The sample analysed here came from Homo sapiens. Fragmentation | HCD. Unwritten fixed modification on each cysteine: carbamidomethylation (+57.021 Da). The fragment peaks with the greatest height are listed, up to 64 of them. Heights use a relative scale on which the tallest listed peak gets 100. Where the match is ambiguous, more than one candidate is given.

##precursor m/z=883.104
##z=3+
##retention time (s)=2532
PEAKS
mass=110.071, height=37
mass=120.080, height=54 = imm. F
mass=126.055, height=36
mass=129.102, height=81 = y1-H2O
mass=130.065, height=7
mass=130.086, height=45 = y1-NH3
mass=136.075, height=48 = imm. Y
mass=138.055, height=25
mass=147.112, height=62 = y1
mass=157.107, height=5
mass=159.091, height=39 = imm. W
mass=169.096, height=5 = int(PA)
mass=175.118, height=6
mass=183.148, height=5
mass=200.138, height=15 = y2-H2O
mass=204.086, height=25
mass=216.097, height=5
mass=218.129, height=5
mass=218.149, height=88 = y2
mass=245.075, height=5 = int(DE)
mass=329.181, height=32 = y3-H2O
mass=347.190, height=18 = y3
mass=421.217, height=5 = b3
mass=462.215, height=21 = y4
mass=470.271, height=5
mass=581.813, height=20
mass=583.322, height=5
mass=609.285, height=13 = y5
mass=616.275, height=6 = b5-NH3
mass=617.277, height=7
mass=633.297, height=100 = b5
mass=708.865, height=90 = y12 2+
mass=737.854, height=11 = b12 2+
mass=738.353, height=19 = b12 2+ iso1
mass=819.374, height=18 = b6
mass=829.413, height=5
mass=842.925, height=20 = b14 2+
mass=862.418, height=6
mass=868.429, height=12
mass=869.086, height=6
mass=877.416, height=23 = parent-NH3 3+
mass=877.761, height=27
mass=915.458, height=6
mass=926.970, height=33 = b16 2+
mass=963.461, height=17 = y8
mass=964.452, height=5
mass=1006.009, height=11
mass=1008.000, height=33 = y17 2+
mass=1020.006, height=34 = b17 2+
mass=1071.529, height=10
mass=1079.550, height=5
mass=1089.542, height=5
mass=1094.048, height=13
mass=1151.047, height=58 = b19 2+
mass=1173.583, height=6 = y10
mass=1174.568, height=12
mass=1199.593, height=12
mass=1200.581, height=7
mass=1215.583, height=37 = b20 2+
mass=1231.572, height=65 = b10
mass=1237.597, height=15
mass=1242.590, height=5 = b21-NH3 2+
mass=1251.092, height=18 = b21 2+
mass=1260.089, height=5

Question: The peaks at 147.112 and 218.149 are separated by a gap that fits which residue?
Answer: Delta = 71.037; match: alanine (A) (residue mass 71.037).

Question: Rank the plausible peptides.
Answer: RYTPDWPSLDSRPLPAWFDEAK
Confidence: 99%